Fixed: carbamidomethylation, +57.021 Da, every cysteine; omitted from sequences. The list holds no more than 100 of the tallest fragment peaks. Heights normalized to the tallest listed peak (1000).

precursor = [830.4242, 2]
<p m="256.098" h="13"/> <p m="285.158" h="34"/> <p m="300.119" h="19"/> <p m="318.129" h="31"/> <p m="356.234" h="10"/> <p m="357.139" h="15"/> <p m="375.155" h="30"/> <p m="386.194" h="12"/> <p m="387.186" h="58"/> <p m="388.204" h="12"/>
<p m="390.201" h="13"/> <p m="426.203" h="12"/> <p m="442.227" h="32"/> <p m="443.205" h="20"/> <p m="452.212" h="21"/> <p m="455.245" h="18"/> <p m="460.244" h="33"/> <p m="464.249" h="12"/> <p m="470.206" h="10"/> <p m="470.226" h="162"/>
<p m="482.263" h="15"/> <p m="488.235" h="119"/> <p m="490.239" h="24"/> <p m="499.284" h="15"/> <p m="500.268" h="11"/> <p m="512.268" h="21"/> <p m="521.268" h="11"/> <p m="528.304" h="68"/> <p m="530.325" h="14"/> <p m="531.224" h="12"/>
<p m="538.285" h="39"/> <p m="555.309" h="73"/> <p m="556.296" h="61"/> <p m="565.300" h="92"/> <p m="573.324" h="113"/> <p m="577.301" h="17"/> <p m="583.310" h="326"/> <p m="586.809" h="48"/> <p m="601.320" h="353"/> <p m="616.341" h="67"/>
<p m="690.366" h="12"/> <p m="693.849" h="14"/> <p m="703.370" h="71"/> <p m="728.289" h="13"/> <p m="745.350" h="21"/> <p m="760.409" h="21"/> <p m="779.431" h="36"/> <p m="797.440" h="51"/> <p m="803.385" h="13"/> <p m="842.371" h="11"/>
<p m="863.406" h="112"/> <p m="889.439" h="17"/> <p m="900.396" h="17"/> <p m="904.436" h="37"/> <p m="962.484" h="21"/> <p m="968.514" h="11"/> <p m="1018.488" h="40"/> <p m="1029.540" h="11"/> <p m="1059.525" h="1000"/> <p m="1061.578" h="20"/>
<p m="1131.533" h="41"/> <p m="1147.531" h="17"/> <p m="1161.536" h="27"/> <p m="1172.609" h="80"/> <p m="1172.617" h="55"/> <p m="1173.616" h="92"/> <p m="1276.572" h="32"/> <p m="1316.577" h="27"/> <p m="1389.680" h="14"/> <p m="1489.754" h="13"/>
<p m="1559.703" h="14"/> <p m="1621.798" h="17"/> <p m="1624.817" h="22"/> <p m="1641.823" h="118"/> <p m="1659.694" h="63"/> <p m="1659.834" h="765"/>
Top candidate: LGTDTLPVCSSPASVR
P(correct): 99%
Other possibilities: -
Mods: only the fixed ones | Share of listed intensity explained: 71% | Species: Mus musculus | Neutral mass: 1658.834 Da | Order not fixed by the main ion series: L1-D4, P7-V8, P12-R16
Marked peaks: 616.341 y6; 703.370 y7; 863.406 y8; 1059.525 y10; 1172.609 y11; 586.809 y11++; 387.186 b4; 488.235 b5; 601.320 b6; 797.440 b8; 1131.533 b11; 470.226 b5-H2O; 583.310 b6-H2O; 779.431 b8-H2O; 573.324 a6; 1659.834 p; 300.119 int TDT-H2O; 318.129 int TDT; 531.224 int PVCSS; 1173.616 y11 iso1

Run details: The sample was prepared from Mus musculus. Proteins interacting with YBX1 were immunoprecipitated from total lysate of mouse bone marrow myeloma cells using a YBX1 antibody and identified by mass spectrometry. Conditions of this sample: material: bone marrow myeloma cells; treatment: immunoprecipitation with anti-YBX1 antibody; extract: YBX1 immunoprecipitate, in-gel trypsin digest. Protease for the digest: trypsin. Instrument = Q Exactive HF; fragmentation = CID.